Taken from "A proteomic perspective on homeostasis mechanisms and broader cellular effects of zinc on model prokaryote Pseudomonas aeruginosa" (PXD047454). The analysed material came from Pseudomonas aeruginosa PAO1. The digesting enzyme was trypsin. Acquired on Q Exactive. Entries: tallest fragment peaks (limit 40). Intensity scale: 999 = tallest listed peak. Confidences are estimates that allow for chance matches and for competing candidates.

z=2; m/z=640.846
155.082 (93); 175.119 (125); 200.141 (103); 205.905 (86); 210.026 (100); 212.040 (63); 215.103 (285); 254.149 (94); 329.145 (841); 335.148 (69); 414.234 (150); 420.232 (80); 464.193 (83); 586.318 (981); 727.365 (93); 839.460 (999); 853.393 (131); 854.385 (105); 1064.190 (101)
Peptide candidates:
1. VDNIPGVPGVGEK, probability 90%
PTMs: none; Chemical formula: C56H93N15O19; Matched intensity: 77%; Cleavages seen: 4 of 12; Species: Pseudomonas aeruginosa
Peaks accounted for: 155.082: int. PG, 215.103: b2, 254.149: int. PGV, 329.145: b3, 414.234: y4-H2O, 420.232: y9(2+), 586.318: y6, 839.460: y9